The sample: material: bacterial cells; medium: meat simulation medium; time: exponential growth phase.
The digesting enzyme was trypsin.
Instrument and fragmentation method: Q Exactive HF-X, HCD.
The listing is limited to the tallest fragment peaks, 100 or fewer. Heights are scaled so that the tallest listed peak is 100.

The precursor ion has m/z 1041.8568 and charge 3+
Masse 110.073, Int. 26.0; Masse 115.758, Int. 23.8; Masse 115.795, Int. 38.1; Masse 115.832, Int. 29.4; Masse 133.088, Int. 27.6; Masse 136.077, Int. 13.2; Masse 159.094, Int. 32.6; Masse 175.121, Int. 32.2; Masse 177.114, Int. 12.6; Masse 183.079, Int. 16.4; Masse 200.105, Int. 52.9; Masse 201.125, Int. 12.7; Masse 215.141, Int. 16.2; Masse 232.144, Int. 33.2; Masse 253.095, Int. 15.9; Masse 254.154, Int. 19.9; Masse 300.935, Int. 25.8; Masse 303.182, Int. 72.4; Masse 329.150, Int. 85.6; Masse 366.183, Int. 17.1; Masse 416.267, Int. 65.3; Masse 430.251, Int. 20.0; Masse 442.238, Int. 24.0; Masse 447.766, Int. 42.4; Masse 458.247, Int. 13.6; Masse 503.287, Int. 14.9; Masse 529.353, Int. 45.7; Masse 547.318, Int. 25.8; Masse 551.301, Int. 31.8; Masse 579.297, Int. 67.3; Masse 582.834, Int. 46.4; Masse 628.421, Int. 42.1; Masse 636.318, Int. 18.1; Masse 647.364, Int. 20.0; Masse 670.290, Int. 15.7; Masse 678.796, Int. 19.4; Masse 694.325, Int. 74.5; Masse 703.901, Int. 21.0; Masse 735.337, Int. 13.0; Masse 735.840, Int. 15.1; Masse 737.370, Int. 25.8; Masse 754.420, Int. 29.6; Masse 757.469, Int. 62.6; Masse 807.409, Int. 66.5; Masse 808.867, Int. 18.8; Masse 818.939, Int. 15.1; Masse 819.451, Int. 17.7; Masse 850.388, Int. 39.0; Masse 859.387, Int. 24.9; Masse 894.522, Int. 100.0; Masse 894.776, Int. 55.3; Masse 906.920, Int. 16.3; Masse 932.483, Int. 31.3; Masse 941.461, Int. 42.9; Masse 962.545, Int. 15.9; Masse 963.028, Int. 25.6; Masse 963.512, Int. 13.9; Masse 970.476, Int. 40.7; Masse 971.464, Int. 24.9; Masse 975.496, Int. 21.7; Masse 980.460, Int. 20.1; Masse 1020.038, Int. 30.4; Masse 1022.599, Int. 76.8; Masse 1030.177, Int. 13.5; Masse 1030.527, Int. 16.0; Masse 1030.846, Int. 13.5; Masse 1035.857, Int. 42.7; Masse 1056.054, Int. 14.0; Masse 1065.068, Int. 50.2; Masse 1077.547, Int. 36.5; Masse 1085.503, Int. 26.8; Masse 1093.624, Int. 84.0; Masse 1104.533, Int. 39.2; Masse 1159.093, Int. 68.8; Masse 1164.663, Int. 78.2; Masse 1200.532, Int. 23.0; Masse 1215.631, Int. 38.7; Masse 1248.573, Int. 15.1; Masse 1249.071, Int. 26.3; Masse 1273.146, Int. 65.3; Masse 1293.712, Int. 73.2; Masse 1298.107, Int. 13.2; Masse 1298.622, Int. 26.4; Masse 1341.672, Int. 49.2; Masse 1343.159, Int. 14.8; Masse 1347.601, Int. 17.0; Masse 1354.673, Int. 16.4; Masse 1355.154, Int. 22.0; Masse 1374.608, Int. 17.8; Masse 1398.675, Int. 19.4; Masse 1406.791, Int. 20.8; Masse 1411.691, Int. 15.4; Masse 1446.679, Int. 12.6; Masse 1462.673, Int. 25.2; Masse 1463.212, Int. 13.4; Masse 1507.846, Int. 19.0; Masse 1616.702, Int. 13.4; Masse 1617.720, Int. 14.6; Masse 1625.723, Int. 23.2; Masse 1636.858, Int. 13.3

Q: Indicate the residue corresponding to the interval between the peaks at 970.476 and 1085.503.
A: Delta = 115.027; match: aspartate (D) (residue mass 115.027).

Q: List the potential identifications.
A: AQELHDLYDDSSLETLEAAQHEVIIAGR
Confidence: 0.99

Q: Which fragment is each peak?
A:
110.073: immonium H
136.077: immonium Y
175.121: y1
183.079: b2-NH3
200.105: b2
201.125: int SL
215.141: int TL
232.144: y2
253.095: int HD
303.182: y3
329.150: b3
366.183: int LHD
416.267: y4
442.238: b4
447.766: y8²⁺
503.287: y9-NH3²⁺
529.353: y5
547.318: y10²⁺
551.301: a5
579.297: b5
582.834: y11²⁺
628.421: y6
647.364: y12²⁺
678.796: b12-H2O²⁺
694.325: b6
703.901: y13²⁺
735.337: b13-H2O²⁺
735.840: b13-NH3²⁺
754.420: y14²⁺
757.469: y7
807.409: b7
808.867: b14²⁺
818.939: y15²⁺
850.388: b15-H2O²⁺
859.387: b15²⁺
894.522: y8
906.920: b16-H2O²⁺
932.483: y25³⁺
970.476: b8
975.496: y26³⁺
980.460: b17²⁺
1020.038: y19²⁺
1035.857: p-H2O³⁺
1077.547: y20²⁺
1085.503: b9
1093.624: y10
1159.093: y21²⁺
1164.663: y11
1200.532: b10
1215.631: y22²⁺
1248.573: b22²⁺
1249.071: b22²⁺ M+1
1273.146: y23²⁺
1293.712: y12
1298.107: b23²⁺
1341.672: y24²⁺
1374.608: b12
1406.791: y13
1507.846: y14